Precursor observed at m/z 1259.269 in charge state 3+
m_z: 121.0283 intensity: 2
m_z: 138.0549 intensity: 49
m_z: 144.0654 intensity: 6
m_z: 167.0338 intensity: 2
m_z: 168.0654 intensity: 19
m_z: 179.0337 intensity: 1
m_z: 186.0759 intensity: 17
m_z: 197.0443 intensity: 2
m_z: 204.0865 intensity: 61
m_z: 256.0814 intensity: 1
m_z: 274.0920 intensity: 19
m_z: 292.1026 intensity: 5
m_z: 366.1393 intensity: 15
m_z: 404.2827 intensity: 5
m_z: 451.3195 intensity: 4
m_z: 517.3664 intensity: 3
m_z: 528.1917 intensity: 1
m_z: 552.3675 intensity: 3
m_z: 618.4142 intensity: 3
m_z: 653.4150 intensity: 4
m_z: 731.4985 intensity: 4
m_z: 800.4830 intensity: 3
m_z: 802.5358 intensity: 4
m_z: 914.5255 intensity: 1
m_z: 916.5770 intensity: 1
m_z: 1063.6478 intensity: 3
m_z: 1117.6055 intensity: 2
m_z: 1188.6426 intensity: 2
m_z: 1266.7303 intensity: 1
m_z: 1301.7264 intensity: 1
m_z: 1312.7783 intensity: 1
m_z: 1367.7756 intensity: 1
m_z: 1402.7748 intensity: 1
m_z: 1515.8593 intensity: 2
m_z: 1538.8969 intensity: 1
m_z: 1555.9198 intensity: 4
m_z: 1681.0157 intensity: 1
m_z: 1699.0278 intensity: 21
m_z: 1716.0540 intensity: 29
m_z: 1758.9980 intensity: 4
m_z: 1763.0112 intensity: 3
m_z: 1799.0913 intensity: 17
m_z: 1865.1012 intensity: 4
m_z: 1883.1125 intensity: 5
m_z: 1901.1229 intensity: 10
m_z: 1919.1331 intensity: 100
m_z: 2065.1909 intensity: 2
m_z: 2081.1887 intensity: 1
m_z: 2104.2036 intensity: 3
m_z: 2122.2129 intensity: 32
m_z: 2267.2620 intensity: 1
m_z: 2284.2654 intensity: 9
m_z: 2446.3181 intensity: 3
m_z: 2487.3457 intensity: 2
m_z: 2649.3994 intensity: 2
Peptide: (tmtpro)-VLTLAN(HexNAc4Hex5Fuc1NeuAc1)FTTK(tmtpro)
Reliability: 90%
Modifications: a TMTpro tag on the N-terminus, an N-glycan of composition HexNAc4Hex5Fuc1NeuAc1 on N6 and a TMTpro tag on K10 | Formula: C146[13C]14H265N19[15N]4O78 | Matched intensity: 81% | Bonds covered: 9 of 9 | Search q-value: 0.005 | Measured neutral mass: 3774.785 Da | Order not shown by the fragments: none
Interpreted peaks:
HexNAc fragment 138.0549
HexNAc fragment 144.0654
HexNAc-2H2O 168.0654
HexNAc-H2O 186.0759
HexNAc 204.0865
NeuAc-H2O 274.0920
NeuAc 292.1026
HexHexNAc 366.1393
b1 404.2827
y1 451.3195
b2 517.3664
Hex2HexNAc 528.1917
y2 552.3675
b3 618.4142
y3 653.4150
b4 731.4985
y4 800.4830
b5 802.5358
y5 914.5255
b6 916.5770
b7 1063.6478
y9 1312.7783
Y0 1716.0540
Y1 1919.1331
Y1+Fuc 2065.1909
Y2 2122.2129
Y3 2284.2654
Y4 2446.3181

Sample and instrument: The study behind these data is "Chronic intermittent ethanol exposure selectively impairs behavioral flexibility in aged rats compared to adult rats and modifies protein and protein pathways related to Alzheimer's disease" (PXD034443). The sample was prepared from Rattus norvegicus. Sample conditions: material: hippocampus; time: aged (70 weeks old at start); tmt mix: ethanol gavage and water gavage rats; fraction: 5. The proteins were cleaved with trypsin. For these measurements the instrument was Q Exactive HF.